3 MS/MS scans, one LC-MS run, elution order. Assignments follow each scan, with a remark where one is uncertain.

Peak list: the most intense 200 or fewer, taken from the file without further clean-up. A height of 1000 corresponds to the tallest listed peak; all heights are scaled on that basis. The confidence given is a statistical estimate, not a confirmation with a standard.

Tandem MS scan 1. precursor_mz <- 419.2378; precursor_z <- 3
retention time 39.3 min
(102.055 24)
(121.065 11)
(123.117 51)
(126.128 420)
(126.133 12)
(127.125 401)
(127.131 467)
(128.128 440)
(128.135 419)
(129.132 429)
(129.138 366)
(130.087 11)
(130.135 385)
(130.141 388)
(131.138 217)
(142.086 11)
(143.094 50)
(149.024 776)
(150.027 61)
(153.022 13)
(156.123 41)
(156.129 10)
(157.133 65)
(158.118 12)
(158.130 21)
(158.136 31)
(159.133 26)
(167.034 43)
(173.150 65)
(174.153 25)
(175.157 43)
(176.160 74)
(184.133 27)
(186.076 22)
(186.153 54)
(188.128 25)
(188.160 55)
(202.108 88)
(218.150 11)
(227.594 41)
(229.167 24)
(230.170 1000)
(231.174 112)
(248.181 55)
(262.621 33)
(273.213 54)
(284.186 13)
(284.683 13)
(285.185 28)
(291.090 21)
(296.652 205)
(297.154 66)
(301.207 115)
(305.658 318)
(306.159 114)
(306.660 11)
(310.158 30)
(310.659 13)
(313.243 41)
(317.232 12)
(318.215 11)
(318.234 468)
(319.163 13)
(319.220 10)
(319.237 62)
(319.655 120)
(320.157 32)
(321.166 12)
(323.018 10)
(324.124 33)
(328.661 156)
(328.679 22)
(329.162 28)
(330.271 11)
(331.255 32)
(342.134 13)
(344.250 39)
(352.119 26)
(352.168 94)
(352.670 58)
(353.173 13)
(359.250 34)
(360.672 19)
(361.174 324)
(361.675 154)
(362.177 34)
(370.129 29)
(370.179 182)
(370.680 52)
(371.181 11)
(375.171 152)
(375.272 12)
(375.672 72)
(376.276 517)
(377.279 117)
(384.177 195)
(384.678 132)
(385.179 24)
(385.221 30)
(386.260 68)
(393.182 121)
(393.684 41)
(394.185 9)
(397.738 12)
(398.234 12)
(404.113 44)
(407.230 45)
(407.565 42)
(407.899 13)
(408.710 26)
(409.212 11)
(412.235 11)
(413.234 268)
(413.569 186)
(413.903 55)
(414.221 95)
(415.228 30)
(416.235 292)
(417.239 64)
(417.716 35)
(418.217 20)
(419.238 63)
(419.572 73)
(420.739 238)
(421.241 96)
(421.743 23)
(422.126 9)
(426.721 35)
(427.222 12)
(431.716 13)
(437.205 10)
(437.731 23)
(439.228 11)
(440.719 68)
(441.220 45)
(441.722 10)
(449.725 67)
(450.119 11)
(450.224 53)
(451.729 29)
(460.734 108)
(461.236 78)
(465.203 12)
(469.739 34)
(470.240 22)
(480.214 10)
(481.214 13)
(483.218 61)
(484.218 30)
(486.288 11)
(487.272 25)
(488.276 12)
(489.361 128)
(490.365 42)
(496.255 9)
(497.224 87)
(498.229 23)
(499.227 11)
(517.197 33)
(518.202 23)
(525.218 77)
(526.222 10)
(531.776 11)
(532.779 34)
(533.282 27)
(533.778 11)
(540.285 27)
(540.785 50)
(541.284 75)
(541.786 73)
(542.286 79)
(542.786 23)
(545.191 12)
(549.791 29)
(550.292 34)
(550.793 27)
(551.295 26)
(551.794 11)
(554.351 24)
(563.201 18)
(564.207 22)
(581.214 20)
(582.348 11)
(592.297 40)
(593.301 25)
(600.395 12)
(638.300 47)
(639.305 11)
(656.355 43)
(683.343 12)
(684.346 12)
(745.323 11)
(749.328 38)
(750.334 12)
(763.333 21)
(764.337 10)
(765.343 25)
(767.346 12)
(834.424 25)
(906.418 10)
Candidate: [+229.1629]-ADAIEIK[+229.1629] with a calcium ion in place of two protons (+37.947 Da); the site is not settled
P(correct): 90%
Protein's organism: Mus musculus
Annotation:
ion	m/z
intact tag	230.170
y_1	376.276
tag reporter	127.131
tag reporter	128.128
tag reporter	129.132
tag reporter	126.128
tag reporter	128.135
tag reporter	127.125
tag reporter	130.141
tag reporter	130.135
tag reporter	129.138
b_2	416.235
parent-18^3	413.234
tag reporter	131.138
parent-18^3 M+1	413.569
y_2	489.361
y_1 M+1	377.279
b_1	301.207
intact tag M+1	231.174
parent^3 M+1	419.572
b_2 M+1	417.239
parent^3	419.238
parent-18^3 M+2	413.903
a_1	273.213
y_3	656.355
y_2 M+1	490.365
b_5-18	749.328
y_6-17^2	469.739
y_1-17	359.250
y_4^2	385.221
b_3	487.272
y_3^2	328.679
y_6-17^2 M+1	470.240
b_5	767.346
b_3 M+1	488.276
tag reporter	126.133
b_5-18 M+1	750.334
b_4-18	582.348

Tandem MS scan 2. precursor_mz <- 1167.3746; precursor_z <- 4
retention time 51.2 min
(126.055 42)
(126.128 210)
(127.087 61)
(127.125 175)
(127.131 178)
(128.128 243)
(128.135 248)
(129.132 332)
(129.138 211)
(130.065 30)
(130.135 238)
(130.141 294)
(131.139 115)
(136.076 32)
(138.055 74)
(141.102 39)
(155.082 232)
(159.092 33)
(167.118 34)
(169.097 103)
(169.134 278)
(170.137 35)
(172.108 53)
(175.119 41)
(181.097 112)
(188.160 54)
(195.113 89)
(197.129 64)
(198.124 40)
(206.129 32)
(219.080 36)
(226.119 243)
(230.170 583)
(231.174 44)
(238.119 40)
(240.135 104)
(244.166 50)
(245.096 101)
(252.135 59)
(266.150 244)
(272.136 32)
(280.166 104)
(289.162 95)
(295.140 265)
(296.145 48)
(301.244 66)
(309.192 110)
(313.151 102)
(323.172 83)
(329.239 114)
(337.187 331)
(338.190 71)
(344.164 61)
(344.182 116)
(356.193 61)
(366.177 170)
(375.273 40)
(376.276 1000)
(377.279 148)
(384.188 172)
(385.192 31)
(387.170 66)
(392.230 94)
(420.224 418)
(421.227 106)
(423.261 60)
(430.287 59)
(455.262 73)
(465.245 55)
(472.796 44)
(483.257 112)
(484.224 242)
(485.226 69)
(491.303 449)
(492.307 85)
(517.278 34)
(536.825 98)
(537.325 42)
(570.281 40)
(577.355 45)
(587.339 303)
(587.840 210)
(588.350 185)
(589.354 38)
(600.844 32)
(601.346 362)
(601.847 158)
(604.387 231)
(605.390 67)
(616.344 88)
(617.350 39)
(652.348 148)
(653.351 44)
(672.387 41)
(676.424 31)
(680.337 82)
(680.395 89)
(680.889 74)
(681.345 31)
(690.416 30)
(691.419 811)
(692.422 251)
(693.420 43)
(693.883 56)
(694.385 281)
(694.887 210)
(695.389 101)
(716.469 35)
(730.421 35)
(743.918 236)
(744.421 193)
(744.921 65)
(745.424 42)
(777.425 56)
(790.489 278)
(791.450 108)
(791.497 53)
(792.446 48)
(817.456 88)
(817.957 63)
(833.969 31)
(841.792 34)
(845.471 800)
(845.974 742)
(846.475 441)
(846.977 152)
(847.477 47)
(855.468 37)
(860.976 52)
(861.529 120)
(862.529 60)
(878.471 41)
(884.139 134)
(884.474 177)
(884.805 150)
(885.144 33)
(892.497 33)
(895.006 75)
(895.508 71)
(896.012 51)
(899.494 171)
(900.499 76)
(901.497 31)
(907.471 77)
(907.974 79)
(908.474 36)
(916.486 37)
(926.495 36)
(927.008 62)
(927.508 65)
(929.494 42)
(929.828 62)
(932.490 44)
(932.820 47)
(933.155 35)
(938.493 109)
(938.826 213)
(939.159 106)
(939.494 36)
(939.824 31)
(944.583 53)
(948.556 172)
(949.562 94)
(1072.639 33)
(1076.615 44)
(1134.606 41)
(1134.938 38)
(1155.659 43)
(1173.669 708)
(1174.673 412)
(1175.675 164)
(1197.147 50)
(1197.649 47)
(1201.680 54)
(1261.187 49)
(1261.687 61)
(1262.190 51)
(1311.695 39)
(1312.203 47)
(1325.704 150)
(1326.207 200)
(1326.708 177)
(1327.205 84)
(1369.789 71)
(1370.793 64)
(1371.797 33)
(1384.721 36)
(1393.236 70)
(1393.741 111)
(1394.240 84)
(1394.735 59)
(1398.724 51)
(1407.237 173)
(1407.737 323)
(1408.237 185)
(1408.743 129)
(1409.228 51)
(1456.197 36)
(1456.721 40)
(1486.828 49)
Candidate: [+229.1629]-EK[+229.1629]EVQEWVFSEGEK[+229.1629]QEYPPAAM[+15.9949]PVPGASAVSLDK[+229.1629] at M+1
P(correct): 80%
Alternative assignments: [+229.1629]-EK[+229.1629]EVQEWVFSEGEK[+229.1629]QEYPP[+15.9949]AAMPVPGASAVSLDK[+229.1629] at M+1 (confidence 10%); [+229.1629]-EK[+229.1629]EVQEWVFSEGEK[+229.1629]QEYP[+15.9949]PAAMPVPGASAVSLDK[+229.1629] at M+1 (confidence 5%)
Protein's organism: Mus musculus
Annotation for the leading candidate:
ion	m/z
y_1	376.276
y_4	691.419
y_10	1173.669
intact tag	230.170
y_2	491.303
y_10 M+1	1174.673
b_6^2	601.346
tag reporter	129.132
int PPAA	337.187
b_17^2 M+1	1407.737
y_10^2	587.339
tag reporter	130.141
b_7^2	694.385
int PV-28	169.134
y_5	790.489
y_4 M+1	692.422
tag reporter	128.135
int PPA	266.150
tag reporter	128.128
int PGA	226.119
int PPAAM[+15.9949]	484.224
tag reporter	130.135
b_8^2	743.918
int PG	155.082
y_3	604.387
b_17^3 M+1	938.826
tag reporter	129.138
tag reporter	126.128
y_10^2 M+1	587.840
b_7^2 M+1	694.887
b_16^2 M+1	1326.207
b_8^2 M+1	744.421
b_17^2 M+2	1408.237
tag reporter	127.131
b_16^2 M+2	1326.708
b_16^3 M+1	884.474
tag reporter	127.125
b_17^2	1407.237
y_7	948.556
int PGASA	384.188
y_10 M+2	1175.675
b_6^2 M+1	601.847
b_16^3 M+2	884.805
b_16^2	1325.704
y_1 M+1	377.279
b_16^3	884.139
b_17^2 M+3	1408.743
y_6	861.529
tag reporter	131.139
int PGASAV	483.257
b_17^3	938.493
b_17^3 M+2	939.159
int PAA	240.135
int PA	169.097
int PGAS	313.151
int M[+15.9949]P	245.096
b_7^2 M+2	695.389
b_5^2	536.825
y_7 M+1	949.562
int PP	195.113
b_9^2	817.456
y_2 M+1	492.307
b_16^2 M+3	1327.205
y_17-64^2	895.006
y_12	1369.789
int PPAA M+1	338.190
y_17-64^2 M+1	895.508
int PPAAM[+15.9949] M+1	485.226
y_3 M+1	605.390
int PAAM[+15.9949]	387.170
y_17^2 M+1	927.508
b_8^2 M+2	744.921
y_12 M+1	1370.793
int PV	197.129
b_9^2 M+1	817.957
y_17^2	927.008
int PG-28	127.087
b_15^2 M+1	1261.687
int M[+15.9949]PV	344.164
y_6 M+1	862.529
b_3^2	423.261
b_6	1201.680
b_4	944.583
y_5 M+1	791.497
b_10^2	860.976
y_17-64^2 M+2	896.012
b_15^2 M+2	1262.190
b_17-17^2	1398.724
b_14^2	1197.147
b_15^2	1261.187
b_8	1486.828
b_14^2 M+1	1197.649
intact tag M+1	231.174
y_9	1076.615
b_4^2	472.796
y_4 M+2	693.420
y_10-18	1155.659
b_5^2 M+1	537.325
b_8^2 M+3	745.424
int GEK[+229.1629]Q	672.387
int PA-28	141.102
b_11-18^2	916.486
b_17^3 M+3	939.494
int AM[+15.9949]	219.080
b_2	716.469
int PV-28 M+1	170.137
int PP-28	167.118
y_12 M+2	1371.797
b_16^3 M+3	885.144
immonium W	159.092
b_5	1072.639
immonium Y	136.076
int PGASA M+1	385.192

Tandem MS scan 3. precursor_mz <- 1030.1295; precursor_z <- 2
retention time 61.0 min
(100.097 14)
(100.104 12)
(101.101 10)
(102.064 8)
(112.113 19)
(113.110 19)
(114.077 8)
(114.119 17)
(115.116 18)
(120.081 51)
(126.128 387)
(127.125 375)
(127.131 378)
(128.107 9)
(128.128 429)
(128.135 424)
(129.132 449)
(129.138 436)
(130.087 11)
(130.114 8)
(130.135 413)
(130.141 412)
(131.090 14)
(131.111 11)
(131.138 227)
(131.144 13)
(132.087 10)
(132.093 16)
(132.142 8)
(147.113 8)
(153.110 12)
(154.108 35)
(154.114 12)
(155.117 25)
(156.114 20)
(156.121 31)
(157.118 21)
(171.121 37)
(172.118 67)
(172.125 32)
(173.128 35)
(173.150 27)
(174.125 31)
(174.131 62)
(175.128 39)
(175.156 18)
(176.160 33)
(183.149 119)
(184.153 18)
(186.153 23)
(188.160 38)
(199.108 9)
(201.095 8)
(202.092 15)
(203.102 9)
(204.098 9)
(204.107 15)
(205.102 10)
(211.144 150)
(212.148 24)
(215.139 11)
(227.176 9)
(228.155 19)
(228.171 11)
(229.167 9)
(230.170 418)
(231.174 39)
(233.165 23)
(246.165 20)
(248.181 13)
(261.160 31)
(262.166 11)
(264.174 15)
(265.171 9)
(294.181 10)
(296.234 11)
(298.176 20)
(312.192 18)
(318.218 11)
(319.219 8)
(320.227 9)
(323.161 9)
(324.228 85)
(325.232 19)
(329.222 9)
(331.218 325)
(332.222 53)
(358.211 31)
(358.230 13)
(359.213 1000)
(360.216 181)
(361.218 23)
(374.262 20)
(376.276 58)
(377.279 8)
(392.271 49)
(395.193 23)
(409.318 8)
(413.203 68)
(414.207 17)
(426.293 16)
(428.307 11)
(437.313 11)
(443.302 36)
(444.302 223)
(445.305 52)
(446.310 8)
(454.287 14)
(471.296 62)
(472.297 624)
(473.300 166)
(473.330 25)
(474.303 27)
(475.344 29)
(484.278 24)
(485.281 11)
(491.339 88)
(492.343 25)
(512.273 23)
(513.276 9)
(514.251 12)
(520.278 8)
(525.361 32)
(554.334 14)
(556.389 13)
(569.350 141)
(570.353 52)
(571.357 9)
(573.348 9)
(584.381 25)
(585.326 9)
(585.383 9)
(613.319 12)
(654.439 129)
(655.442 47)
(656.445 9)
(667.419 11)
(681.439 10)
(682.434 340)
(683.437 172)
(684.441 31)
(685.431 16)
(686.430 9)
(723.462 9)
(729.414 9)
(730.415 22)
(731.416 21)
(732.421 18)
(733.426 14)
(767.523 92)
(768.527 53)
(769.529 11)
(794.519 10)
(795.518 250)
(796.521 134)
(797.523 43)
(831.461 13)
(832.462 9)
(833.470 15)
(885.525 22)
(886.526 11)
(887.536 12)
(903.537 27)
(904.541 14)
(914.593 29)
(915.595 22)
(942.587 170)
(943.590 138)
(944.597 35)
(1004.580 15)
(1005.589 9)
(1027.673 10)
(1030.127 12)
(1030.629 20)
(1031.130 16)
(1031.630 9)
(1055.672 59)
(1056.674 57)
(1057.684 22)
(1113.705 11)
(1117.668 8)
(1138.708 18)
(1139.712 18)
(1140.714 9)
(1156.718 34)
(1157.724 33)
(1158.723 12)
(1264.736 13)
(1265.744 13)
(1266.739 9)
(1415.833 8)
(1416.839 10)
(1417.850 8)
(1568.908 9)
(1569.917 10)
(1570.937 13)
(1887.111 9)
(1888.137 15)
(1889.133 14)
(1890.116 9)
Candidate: [+229.1629]-ELPLIFITP[+15.9949]LSDVK[+229.1629]
P(correct): 40%
Alternative assignments: something else (confidence 60%)
Annotation:
ion	m/z
b_1	359.213
b_2	472.297
tag reporter	129.132
tag reporter	129.138
tag reporter	128.128
tag reporter	128.135
intact tag	230.170
tag reporter	130.135
tag reporter	130.141
tag reporter	126.128
tag reporter	127.131
tag reporter	127.125
b_4	682.434
a_1	331.218
b_5	795.518
tag reporter	131.138
a_2	444.302
b_1 M+1	360.216
b_4 M+1	683.437
b_6	942.587
b_2 M+1	473.300
int LP	211.144
b_3	569.350
b_6 M+1	943.590
b_5 M+1	796.521
a_4	654.439
int LP-28	183.149
a_5	767.523
int LPL	324.228
int PLIF	471.296
b_7	1055.672
y_1	376.276
b_7 M+1	1056.674
a_1 M+1	332.222
a_5 M+1	768.527
a_2 M+1	445.305
b_3 M+1	570.353
immonium F	120.081
a_4 M+1	655.442
b_5 M+2	797.523
intact tag M+1	231.174
b_6 M+2	944.597
b_8	1156.718
b_8 M+1	1157.724
b_4 M+2	684.441
int IF	261.160
a_6	914.593
y_2	475.344
y_6	903.537
b_2 M+2	474.303
int PLIFI	584.381
int LP M+1	212.148
int IF-28	233.165
b_1 M+2	361.218
y_6-18	885.525
b_7 M+2	1057.684
a_6 M+1	915.595
parent^2 M+1	1030.629
int LPL M+1	325.232
b_8-18 M+1	1139.712
b_8-18	1138.708
int LP-28 M+1	184.153
parent^2 M+2	1031.130
int PLIFIT	685.431
y_7	1004.580
y_6 M+1	904.541
b_2-18	454.287
tag reporter	131.144
y_12-17	1570.937
y_9 M+1	1265.744
y_9	1264.736
parent^2	1030.127
y_6-18 M+2	887.536
b_8 M+2	1158.723
int IT	215.139
y_6-18 M+1	886.526
int LPLI	437.313
int IF M+1	262.166
a_5 M+2	769.529
a_7	1027.673
y_9 M+2	1266.739
int PLIFI M+1	585.383
b_8-18 M+2	1140.714
parent^2 M+3	1031.630
y_7 M+1	1005.589
y_3-17	573.348
int LI	227.176
b_3 M+2	571.357
int PLIFIT M+1	686.430
a_4 M+2	656.445
a_2 M+2	446.310
y_1 M+1	377.279
y_8	1117.668

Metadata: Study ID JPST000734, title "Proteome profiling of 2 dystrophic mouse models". The sample analysed here came from Mus musculus. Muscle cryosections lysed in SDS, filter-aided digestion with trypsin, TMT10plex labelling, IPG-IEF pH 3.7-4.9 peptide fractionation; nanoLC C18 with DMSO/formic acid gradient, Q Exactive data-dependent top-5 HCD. Sample details: strain: C57BL/6 background; material: tibialis anterior muscle; health: mixed: healthy and Duchenne muscular dystrophy models; multiplexed genotypes: wild type, mdx, mdx52 (3 mice each); fraction: IEF fraction 37. Digestion enzyme: trypsin. Acquired on Q Exactive with HCD.